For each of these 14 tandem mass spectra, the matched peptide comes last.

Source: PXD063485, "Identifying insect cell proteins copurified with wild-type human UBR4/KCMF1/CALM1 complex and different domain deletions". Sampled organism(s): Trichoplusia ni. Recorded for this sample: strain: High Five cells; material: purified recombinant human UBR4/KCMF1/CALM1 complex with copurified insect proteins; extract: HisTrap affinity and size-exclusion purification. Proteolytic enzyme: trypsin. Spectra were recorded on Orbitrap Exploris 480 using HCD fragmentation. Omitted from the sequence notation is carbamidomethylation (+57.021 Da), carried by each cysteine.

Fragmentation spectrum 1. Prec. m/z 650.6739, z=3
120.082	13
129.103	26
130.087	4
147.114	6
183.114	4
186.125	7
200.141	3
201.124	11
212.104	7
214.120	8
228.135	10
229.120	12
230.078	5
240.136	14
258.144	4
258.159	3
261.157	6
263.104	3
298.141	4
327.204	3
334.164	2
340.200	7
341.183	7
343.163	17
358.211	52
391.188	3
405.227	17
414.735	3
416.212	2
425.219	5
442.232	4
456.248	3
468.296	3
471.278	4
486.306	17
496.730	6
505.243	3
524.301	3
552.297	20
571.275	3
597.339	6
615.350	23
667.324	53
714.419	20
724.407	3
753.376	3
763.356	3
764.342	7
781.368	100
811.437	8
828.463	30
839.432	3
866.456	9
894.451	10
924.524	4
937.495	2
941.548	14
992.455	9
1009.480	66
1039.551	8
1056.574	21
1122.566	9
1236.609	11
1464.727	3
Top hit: RTFFDNIDLNVEKPNK
Confidence: 99%
Could also be: none
Measured neutral mass: 1949.000 Da
Peak assignments:
| m/z | ion |
|---|---|
| 147.114 | y1 |
| 261.157 | y2 |
| 358.211 | y3 |
| 486.306 | y4 |
| 615.350 | y5 |
| 714.419 | y6 |
| 828.463 | y7 |
| 414.735 | y7^2+ |
| 941.548 | y8 |
| 471.278 | y8^2+ |
| 1056.574 | y9 |
| 258.159 | b2 |
| 405.227 | b3 |
| 552.297 | b4 |
| 667.324 | b5 |
| 334.164 | b5^2+ |
| 781.368 | b6 |
| 391.188 | b6^2+ |
| 894.451 | b7 |
| 1009.480 | b8 |
| 505.243 | b8^2+ |
| 1122.566 | b9 |
| 1236.609 | b10 |
| 1464.727 | b12 |
| 129.103 | y1-H2O |
| 130.087 | y1-NH3 |
| 340.200 | y3-H2O |
| 341.183 | y3-NH3 |
| 468.296 | y4-H2O |
| 597.339 | y5-H2O |
| 811.437 | y7-NH3 |
| 924.524 | y8-NH3 |
| 1039.551 | y9-NH3 |
| 763.356 | b6-H2O |
| 764.342 | b6-NH3 |
| 992.455 | b8-NH3 |
| 496.730 | b8-NH3^2+ |
| 524.301 | a4 |
| 753.376 | a6 |
| 866.456 | a7 |
| 186.125 | NV-CO internal |
| 200.141 | NI-CO internal |
| 201.124 | ID-CO internal |
| 212.104 | PN internal |
| 214.120 | NV internal |
| 228.135 | NI internal |
| 229.120 | ID internal |
| 230.078 | DN internal |
| 263.104 | FD internal |
| 327.204 | LNV internal |
| 343.163 | DNI internal |
| 442.232 | DLNV internal |
| 456.248 | NIDL internal |
| 120.082 | imm F |

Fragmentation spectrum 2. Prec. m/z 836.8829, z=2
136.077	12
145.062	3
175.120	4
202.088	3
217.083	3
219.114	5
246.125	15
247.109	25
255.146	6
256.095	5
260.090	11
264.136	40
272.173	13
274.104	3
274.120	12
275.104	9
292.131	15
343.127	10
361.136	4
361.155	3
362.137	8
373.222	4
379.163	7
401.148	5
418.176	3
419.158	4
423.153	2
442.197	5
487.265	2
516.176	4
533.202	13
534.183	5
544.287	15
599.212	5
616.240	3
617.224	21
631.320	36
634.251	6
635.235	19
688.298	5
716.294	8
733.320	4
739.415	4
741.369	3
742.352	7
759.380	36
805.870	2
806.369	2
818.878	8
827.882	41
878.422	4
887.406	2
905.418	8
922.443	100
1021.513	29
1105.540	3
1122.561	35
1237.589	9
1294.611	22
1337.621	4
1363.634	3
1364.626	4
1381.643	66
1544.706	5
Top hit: QYSGDTVYQSGNTPR
Confidence: 99%
Could also be: none
Measured neutral mass: 1671.751 Da
Peak assignments:
| m/z | ion |
|---|---|
| 175.120 | y1 |
| 272.173 | y2 |
| 373.222 | y3 |
| 487.265 | y4 |
| 544.287 | y5 |
| 631.320 | y6 |
| 759.380 | y7 |
| 922.443 | y8 |
| 1021.513 | y9 |
| 1122.561 | y10 |
| 1237.589 | y11 |
| 1294.611 | y12 |
| 1381.643 | y13 |
| 1544.706 | y14 |
| 292.131 | b2 |
| 379.163 | b3 |
| 255.146 | y2-NH3 |
| 741.369 | y7-H2O |
| 742.352 | y7-NH3 |
| 905.418 | y8-NH3 |
| 1105.540 | y10-NH3 |
| 1363.634 | y13-H2O |
| 1364.626 | y13-NH3 |
| 274.120 | b2-H2O |
| 275.104 | b2-NH3 |
| 361.155 | b3-H2O |
| 362.137 | b3-NH3 |
| 418.176 | b4-H2O |
| 419.158 | b4-NH3 |
| 533.202 | b5-H2O |
| 534.183 | b5-NH3 |
| 634.251 | b6-H2O |
| 635.235 | b6-NH3 |
| 733.320 | b7-H2O |
| 264.136 | a2 |
| 827.882 | p-H2O^2+ |
| 145.062 | SG internal |
| 217.083 | DT internal |
| 256.095 | GDT-H2O internal |
| 260.090 | SGD internal |
| 274.104 | GDT internal |
| 361.136 | SGDT internal |
| 423.153 | YSGD internal |
| 136.077 | imm Y |

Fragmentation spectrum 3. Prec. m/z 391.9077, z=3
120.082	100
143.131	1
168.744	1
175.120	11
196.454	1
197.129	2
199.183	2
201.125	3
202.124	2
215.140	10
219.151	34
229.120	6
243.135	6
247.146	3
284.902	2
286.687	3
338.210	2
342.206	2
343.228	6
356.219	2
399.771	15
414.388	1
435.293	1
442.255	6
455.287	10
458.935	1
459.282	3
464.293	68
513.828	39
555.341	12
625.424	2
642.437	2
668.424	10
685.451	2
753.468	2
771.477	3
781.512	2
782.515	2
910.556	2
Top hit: FVELLLQRR
Confidence: 99%
Could also be: none
Measured neutral mass: 1172.701 Da
Peak assignments:
| m/z | ion |
|---|---|
| 175.120 | y1 |
| 459.282 | y3 |
| 286.687 | y4^2+ |
| 685.451 | y5 |
| 343.228 | y5^2+ |
| 399.771 | y6^2+ |
| 464.293 | y7^2+ |
| 513.828 | y8^2+ |
| 247.146 | b2 |
| 442.255 | y3-NH3 |
| 555.341 | y4-NH3 |
| 668.424 | y5-NH3 |
| 781.512 | y6-NH3 |
| 910.556 | y7-NH3 |
| 455.287 | y7-H2O^2+ |
| 219.151 | a2 |
| 201.125 | VE-CO internal |
| 215.140 | EL-CO internal |
| 229.120 | VE internal |
| 243.135 | EL internal |
| 338.210 | ELL-H2O internal |
| 342.206 | VEL internal |
| 356.219 | ELL internal |
| 120.082 | imm F |

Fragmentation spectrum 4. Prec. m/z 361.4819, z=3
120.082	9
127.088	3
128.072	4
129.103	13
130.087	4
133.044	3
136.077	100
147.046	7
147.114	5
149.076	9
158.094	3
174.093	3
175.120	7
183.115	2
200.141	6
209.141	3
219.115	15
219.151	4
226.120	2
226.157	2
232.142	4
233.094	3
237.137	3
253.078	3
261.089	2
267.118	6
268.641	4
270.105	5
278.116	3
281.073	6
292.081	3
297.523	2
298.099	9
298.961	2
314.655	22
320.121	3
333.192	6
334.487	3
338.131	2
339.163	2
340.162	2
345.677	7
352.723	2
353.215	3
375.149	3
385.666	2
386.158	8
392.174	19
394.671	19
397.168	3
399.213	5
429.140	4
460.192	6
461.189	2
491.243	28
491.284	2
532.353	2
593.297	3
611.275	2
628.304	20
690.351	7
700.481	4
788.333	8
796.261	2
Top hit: YMCHVCGR
Confidence: 99%
Could also be: none
Measured neutral mass: 1081.424 Da
Peak assignments:
| m/z | ion |
|---|---|
| 175.120 | y1 |
| 232.142 | y2 |
| 392.174 | y3 |
| 491.243 | y4 |
| 628.304 | y5 |
| 314.655 | y5^2+ |
| 788.333 | y6 |
| 394.671 | y6^2+ |
| 460.192 | y7^2+ |
| 158.094 | y1-NH3 |
| 375.149 | y3-NH3 |
| 611.275 | y5-NH3 |
| 386.158 | y6-NH3^2+ |
| 267.118 | a2 |
| 209.141 | HV-CO internal |
| 237.137 | HV internal |
| 270.105 | CH-CO internal |
| 292.081 | MC internal |
| 298.099 | CH internal |
| 397.168 | CHV internal |
| 429.140 | MCH internal |
| 133.044 | imm C(cam) |
| 136.077 | imm Y |

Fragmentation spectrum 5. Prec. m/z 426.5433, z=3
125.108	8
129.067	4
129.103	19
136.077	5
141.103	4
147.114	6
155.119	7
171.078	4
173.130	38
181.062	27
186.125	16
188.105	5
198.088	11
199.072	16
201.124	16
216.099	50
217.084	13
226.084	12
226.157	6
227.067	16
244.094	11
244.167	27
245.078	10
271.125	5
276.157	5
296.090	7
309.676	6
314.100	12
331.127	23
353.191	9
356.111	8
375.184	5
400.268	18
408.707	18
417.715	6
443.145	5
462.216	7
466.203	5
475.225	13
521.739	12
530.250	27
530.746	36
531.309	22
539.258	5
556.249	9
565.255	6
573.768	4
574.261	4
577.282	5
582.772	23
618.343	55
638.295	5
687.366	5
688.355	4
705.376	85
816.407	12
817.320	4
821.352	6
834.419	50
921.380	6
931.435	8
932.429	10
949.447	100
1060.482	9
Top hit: LSQDESSMRPK
Confidence: 99%
Could also be: none
Measured neutral mass: 1276.608 Da
Peak assignments:
| m/z | ion |
|---|---|
| 147.114 | y1 |
| 244.167 | y2 |
| 400.268 | y3 |
| 531.309 | y4 |
| 618.343 | y5 |
| 309.676 | y5^2+ |
| 705.376 | y6 |
| 353.191 | y6^2+ |
| 834.419 | y7 |
| 417.715 | y7^2+ |
| 949.447 | y8 |
| 475.225 | y8^2+ |
| 539.258 | y9^2+ |
| 582.772 | y10^2+ |
| 201.124 | b2 |
| 129.103 | y1-H2O |
| 226.157 | y2-H2O |
| 687.366 | y6-H2O |
| 688.355 | y6-NH3 |
| 816.407 | y7-H2O |
| 408.707 | y7-H2O^2+ |
| 931.435 | y8-H2O |
| 932.429 | y8-NH3 |
| 1060.482 | y9-NH3 |
| 530.250 | y9-H2O^2+ |
| 530.746 | y9-NH3^2+ |
| 573.768 | y10-H2O^2+ |
| 574.261 | y10-NH3^2+ |
| 173.130 | a2 |
| 188.105 | SQ-CO internal |
| 198.088 | SQ-H2O internal |
| 199.072 | ES-H2O internal |
| 216.099 | SQ internal |
| 217.084 | ES internal |
| 227.067 | DE-H2O internal |
| 244.094 | QD internal |
| 245.078 | DE internal |
| 331.127 | SQD internal |
| 375.184 | SMR internal |
| 462.216 | SSMR internal |

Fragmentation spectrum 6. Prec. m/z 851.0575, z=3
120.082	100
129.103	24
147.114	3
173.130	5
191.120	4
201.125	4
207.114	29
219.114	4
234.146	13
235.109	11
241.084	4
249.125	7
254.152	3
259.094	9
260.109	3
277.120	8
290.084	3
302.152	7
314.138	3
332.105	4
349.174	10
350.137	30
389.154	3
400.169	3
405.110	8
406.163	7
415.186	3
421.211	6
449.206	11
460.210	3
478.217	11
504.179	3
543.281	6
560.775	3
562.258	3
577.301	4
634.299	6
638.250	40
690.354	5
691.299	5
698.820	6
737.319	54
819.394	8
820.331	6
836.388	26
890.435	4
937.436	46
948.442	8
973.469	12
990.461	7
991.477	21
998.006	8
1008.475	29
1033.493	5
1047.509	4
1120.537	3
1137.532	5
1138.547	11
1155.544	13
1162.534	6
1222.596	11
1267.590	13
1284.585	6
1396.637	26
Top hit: SFDVKPDTTFEEFATVVCEDSK
Confidence: 99%
Could also be: none
Measured neutral mass: 2550.151 Da
Peak assignments:
| m/z | ion |
|---|---|
| 147.114 | y1 |
| 234.146 | y2 |
| 349.174 | y3 |
| 478.217 | y4 |
| 638.250 | y5 |
| 737.319 | y6 |
| 836.388 | y7 |
| 937.436 | y8 |
| 1008.475 | y9 |
| 1155.544 | y10 |
| 1284.585 | y11 |
| 235.109 | b2 |
| 350.137 | b3 |
| 449.206 | b4 |
| 577.301 | b5 |
| 890.435 | b8 |
| 991.477 | b9 |
| 1138.547 | b10 |
| 1267.590 | b11 |
| 634.299 | b11^2+ |
| 1396.637 | b12 |
| 698.820 | b12^2+ |
| 129.103 | y1-H2O |
| 460.210 | y4-H2O |
| 990.461 | y9-H2O |
| 1137.532 | y10-H2O |
| 973.469 | b9-H2O |
| 1120.537 | b10-H2O |
| 560.775 | b10-H2O^2+ |
| 207.114 | a2 |
| 421.211 | a4 |
| 173.130 | TV-CO internal |
| 191.120 | FA-CO internal |
| 201.125 | TV internal |
| 219.114 | FA internal |
| 241.084 | EE-H2O internal |
| 249.125 | TF internal |
| 259.094 | EE internal |
| 260.109 | VC internal |
| 277.120 | FE internal |
| 290.084 | CE internal |
| 314.138 | PDT internal |
| 389.154 | VCE internal |
| 405.110 | CED internal |
| 406.163 | FEE internal |
| 415.186 | PDTT internal |
| 504.179 | VCED internal |
| 562.258 | PDTTF internal |
| 691.299 | PDTTFE internal |
| 120.082 | imm F |

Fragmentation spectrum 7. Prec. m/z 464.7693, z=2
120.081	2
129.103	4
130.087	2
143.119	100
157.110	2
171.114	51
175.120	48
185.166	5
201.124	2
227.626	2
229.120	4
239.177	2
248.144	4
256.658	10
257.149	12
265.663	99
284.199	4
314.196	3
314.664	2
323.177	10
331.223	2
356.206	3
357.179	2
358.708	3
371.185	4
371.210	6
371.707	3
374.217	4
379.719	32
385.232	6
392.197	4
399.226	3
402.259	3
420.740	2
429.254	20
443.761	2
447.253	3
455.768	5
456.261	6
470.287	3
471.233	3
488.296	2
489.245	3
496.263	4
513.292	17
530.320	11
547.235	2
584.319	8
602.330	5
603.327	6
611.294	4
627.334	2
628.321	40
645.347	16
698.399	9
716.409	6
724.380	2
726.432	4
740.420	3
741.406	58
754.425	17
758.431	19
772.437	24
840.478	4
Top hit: AVLDQARR
Confidence: 99%
Could also be: none
Measured neutral mass: 927.524 Da
Peak assignments:
| m/z | ion |
|---|---|
| 175.120 | y1 |
| 331.223 | y2 |
| 402.259 | y3 |
| 530.320 | y4 |
| 265.663 | y4^2+ |
| 645.347 | y5 |
| 323.177 | y5^2+ |
| 758.431 | y6 |
| 379.719 | y6^2+ |
| 429.254 | y7^2+ |
| 171.114 | b2 |
| 284.199 | b3 |
| 399.226 | b4 |
| 754.425 | b7 |
| 157.110 | y1-H2O |
| 314.196 | y2-NH3 |
| 385.232 | y3-NH3 |
| 513.292 | y4-NH3 |
| 257.149 | y4-NH3^2+ |
| 627.334 | y5-H2O |
| 628.321 | y5-NH3 |
| 314.664 | y5-NH3^2+ |
| 740.420 | y6-H2O |
| 741.406 | y6-NH3 |
| 371.210 | y6-NH3^2+ |
| 840.478 | y7-NH3 |
| 420.740 | y7-NH3^2+ |
| 143.119 | a2 |
| 726.432 | a7 |
| 455.768 | p-H2O^2+ |
| 456.261 | p-NH3^2+ |
| 201.124 | LD-CO internal |
| 229.120 | LD internal |
| 356.206 | QAR internal |
| 357.179 | LDQ internal |
| 471.233 | DQAR internal |

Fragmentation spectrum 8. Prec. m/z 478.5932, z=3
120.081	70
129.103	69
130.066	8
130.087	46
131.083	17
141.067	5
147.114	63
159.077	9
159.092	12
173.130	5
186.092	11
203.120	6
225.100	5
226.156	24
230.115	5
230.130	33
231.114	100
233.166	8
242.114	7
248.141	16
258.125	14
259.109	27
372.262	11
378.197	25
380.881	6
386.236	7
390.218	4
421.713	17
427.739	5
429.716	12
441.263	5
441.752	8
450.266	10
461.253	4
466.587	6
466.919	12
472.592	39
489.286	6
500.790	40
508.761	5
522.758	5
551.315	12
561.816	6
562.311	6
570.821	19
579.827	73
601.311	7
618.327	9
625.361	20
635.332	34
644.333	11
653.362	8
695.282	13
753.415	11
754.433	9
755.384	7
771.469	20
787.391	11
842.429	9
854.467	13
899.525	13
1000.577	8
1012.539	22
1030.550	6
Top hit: QFGTTQGRWPKK
Confidence: 99%
Could also be: none
Measured neutral mass: 1432.758 Da
Peak assignments:
| m/z | ion |
|---|---|
| 147.114 | y1 |
| 372.262 | y3 |
| 771.469 | y6 |
| 386.236 | y6^2+ |
| 899.525 | y7 |
| 450.266 | y7^2+ |
| 1000.577 | y8 |
| 500.790 | y8^2+ |
| 551.315 | y9^2+ |
| 579.827 | y10^2+ |
| 653.362 | y11^2+ |
| 644.333 | b11^2+ |
| 129.103 | y1-H2O |
| 130.087 | y1-NH3 |
| 754.433 | y6-NH3 |
| 441.752 | y7-NH3^2+ |
| 570.821 | y10-H2O^2+ |
| 258.125 | b2-H2O |
| 259.109 | b2-NH3 |
| 429.716 | b8-H2O^2+ |
| 522.758 | b9-H2O^2+ |
| 635.332 | b11-H2O^2+ |
| 248.141 | a2 |
| 472.592 | p-H2O^3+ |
| 131.083 | GT-CO internal |
| 141.067 | GT-H2O internal |
| 159.077 | GT internal |
| 226.156 | PK internal |
| 230.115 | TQ internal |
| 120.081 | imm F |
| 159.092 | imm W |

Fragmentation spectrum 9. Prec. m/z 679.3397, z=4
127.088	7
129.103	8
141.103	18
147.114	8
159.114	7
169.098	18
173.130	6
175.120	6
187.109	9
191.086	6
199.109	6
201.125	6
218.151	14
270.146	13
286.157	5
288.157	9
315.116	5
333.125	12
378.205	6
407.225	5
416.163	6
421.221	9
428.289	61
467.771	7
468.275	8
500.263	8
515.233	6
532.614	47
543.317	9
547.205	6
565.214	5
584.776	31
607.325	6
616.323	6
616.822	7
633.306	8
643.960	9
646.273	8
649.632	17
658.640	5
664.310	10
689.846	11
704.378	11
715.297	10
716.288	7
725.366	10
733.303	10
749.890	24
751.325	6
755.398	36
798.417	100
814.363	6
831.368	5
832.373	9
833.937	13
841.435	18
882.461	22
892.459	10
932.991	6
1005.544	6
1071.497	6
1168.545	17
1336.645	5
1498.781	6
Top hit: MSNMTVSVTPAPPTSHALHPDDPLAK
Confidence: 99%
Could also be: none
Measured neutral mass: 2713.330 Da
Peak assignments:
| m/z | ion |
|---|---|
| 147.114 | y1 |
| 218.151 | y2 |
| 428.289 | y4 |
| 543.317 | y5 |
| 755.398 | y7 |
| 378.205 | y7^2+ |
| 892.459 | y8 |
| 1005.544 | y9 |
| 607.325 | y11^2+ |
| 1498.781 | y14 |
| 749.890 | y14^2+ |
| 500.263 | y14^3+ |
| 798.417 | y15^2+ |
| 532.614 | y15^3+ |
| 833.937 | y16^2+ |
| 882.461 | y17^2+ |
| 932.991 | y18^2+ |
| 333.125 | b3 |
| 565.214 | b5 |
| 129.103 | y1-H2O |
| 201.125 | y2-NH3 |
| 315.116 | b3-H2O |
| 547.205 | b5-H2O |
| 646.273 | b6-H2O |
| 733.303 | b7-H2O |
| 832.373 | b8-H2O |
| 191.086 | a2 |
| 141.103 | PA-CO internal |
| 159.114 | VS-CO internal |
| 169.098 | PA internal |
| 187.109 | VS internal |
| 199.109 | TP internal |
| 270.146 | TPA internal |
| 288.157 | TVS internal |

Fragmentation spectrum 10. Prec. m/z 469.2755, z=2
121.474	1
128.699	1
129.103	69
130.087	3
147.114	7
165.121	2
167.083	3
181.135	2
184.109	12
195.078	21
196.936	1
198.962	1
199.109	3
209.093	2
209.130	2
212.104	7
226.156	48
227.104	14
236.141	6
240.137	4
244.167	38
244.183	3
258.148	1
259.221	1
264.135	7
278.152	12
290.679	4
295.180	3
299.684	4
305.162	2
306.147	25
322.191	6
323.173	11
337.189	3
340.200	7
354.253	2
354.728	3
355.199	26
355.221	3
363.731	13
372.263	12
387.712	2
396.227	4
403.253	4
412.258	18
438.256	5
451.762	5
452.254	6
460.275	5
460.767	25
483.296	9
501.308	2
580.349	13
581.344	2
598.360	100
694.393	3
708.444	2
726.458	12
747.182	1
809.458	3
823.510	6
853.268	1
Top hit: NPKPEKPK
Confidence: 99%
Could also be: none
Measured neutral mass: 936.536 Da
Peak assignments:
| m/z | ion |
|---|---|
| 147.114 | y1 |
| 244.167 | y2 |
| 372.263 | y3 |
| 501.308 | y4 |
| 598.360 | y5 |
| 299.684 | y5^2+ |
| 726.458 | y6 |
| 363.731 | y6^2+ |
| 823.510 | y7 |
| 412.258 | y7^2+ |
| 212.104 | b2 |
| 340.200 | b3 |
| 694.393 | b6 |
| 396.227 | b7^2+ |
| 129.103 | y1-H2O |
| 130.087 | y1-NH3 |
| 226.156 | y2-H2O |
| 354.253 | y3-H2O |
| 483.296 | y4-H2O |
| 580.349 | y5-H2O |
| 290.679 | y5-H2O^2+ |
| 708.444 | y6-H2O |
| 354.728 | y6-H2O^2+ |
| 355.221 | y6-NH3^2+ |
| 403.253 | y7-H2O^2+ |
| 195.078 | b2-NH3 |
| 322.191 | b3-H2O |
| 323.173 | b3-NH3 |
| 387.712 | b7-NH3^2+ |
| 184.109 | a2 |
| 460.275 | p-H2O^2+ |
| 460.767 | p-NH3^2+ |
| 199.109 | PE-CO internal |
| 209.093 | PE-H2O internal |
| 227.104 | PE internal |
| 240.137 | EK-H2O internal |
| 258.148 | EK internal |
| 337.189 | KPE-H2O internal |
| 355.199 | KPE internal |
| 452.254 | PKPE internal |

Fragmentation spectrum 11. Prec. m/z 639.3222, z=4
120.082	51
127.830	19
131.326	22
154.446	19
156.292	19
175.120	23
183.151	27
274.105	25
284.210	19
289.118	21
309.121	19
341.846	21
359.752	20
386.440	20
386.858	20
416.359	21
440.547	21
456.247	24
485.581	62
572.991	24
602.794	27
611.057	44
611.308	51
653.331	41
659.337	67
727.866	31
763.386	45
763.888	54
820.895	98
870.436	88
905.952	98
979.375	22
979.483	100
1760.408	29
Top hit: LPTDGIFAVDAHLDRPWSATTDR
Confidence: 90%
Could also be: none
Measured neutral mass: 2553.260 Da
Peak assignments:
| m/z | ion |
|---|---|
| 175.120 | y1 |
| 602.794 | y10^2+ |
| 659.337 | y11^2+ |
| 727.866 | y12^2+ |
| 485.581 | y12^3+ |
| 763.386 | y13^2+ |
| 820.895 | y14^2+ |
| 870.436 | y15^2+ |
| 905.952 | y16^2+ |
| 979.483 | y17^2+ |
| 653.331 | y17^3+ |
| 611.057 | y22^4+ |
| 183.151 | a2 |
| 274.105 | TDG internal |
| 120.082 | imm F |
| 611.308 | y22^4+ M+1 |
| 763.888 | y13^2+ M+1 |

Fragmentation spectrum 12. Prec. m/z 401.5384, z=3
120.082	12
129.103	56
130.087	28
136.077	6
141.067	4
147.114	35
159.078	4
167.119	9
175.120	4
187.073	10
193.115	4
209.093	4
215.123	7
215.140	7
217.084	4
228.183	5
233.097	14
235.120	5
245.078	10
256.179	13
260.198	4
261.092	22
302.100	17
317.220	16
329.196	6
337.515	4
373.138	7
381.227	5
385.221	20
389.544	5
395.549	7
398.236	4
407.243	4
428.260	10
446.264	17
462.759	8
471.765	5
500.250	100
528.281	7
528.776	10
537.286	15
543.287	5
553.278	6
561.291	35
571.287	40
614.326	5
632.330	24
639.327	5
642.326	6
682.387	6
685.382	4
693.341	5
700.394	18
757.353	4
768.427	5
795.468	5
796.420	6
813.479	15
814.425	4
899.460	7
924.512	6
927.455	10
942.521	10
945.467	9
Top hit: RVEDAADEGIK
Confidence: 99%
Could also be: none
Measured neutral mass: 1201.593 Da
Peak assignments:
| m/z | ion |
|---|---|
| 147.114 | y1 |
| 260.198 | y2 |
| 317.220 | y3 |
| 446.264 | y4 |
| 561.291 | y5 |
| 632.330 | y6 |
| 256.179 | b2 |
| 385.221 | b3 |
| 193.115 | b3^2+ |
| 500.250 | b4 |
| 571.287 | b5 |
| 642.326 | b6 |
| 757.353 | b7 |
| 129.103 | y1-H2O |
| 130.087 | y1-NH3 |
| 215.123 | y4-NH3^2+ |
| 120.082 | b2-NH3^2+ |
| 553.278 | b5-H2O |
| 228.183 | a2 |
| 614.326 | a6 |
| 159.078 | DA-CO internal |
| 187.073 | DA internal |
| 217.084 | ED-CO internal |
| 245.078 | ED internal |
| 302.100 | DEG internal |
| 373.138 | DAAD internal |

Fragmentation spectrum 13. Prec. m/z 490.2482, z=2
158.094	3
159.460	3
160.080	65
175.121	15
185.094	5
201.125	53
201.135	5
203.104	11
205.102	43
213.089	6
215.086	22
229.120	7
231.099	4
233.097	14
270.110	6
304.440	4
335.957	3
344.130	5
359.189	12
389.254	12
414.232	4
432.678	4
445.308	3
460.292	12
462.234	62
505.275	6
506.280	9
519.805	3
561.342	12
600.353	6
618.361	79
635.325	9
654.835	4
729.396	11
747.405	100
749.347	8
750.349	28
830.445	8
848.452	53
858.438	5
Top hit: MTEGTATIR
Confidence: 99%
Could also be: none
Measured neutral mass: 978.482 Da
Peak assignments:
| m/z | ion |
|---|---|
| 175.121 | y1 |
| 389.254 | y3 |
| 460.292 | y4 |
| 561.342 | y5 |
| 618.361 | y6 |
| 747.405 | y7 |
| 848.452 | y8 |
| 233.097 | b2 |
| 158.094 | y1-NH3 |
| 600.353 | y6-H2O |
| 729.396 | y7-H2O |
| 830.445 | y8-H2O |
| 215.086 | b2-H2O |
| 344.130 | b3-H2O |
| 205.102 | a2 |
| 203.104 | TE-CO internal |
| 213.089 | TE-H2O internal |
| 231.099 | TE internal |

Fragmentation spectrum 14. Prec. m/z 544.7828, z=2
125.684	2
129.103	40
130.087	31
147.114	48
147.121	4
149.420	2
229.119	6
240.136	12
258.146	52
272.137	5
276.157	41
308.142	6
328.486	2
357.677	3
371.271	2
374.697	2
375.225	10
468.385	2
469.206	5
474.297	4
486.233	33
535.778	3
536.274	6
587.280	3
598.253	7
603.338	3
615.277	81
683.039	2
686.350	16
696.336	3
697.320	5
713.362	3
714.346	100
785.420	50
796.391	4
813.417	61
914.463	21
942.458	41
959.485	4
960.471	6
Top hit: RDVDEVVEK
Confidence: 99%
Could also be: none
Measured neutral mass: 1087.551 Da
Peak assignments:
| m/z | ion |
|---|---|
| 147.114 | y1 |
| 276.157 | y2 |
| 375.225 | y3 |
| 474.297 | y4 |
| 603.338 | y5 |
| 272.137 | b2 |
| 486.233 | b4 |
| 615.277 | b5 |
| 308.142 | b5^2+ |
| 714.346 | b6 |
| 357.677 | b6^2+ |
| 813.417 | b7 |
| 942.458 | b8 |
| 129.103 | y1-H2O |
| 130.087 | y1-NH3 |
| 258.146 | y2-H2O |
| 469.206 | b4-NH3 |
| 598.253 | b5-NH3 |
| 696.336 | b6-H2O |
| 697.320 | b6-NH3 |
| 796.391 | b7-NH3 |
| 587.280 | a5 |
| 686.350 | a6 |
| 785.420 | a7 |
| 914.463 | a8 |
| 535.778 | p-H2O^2+ |
| 536.274 | p-NH3^2+ |
| 229.119 | EV internal |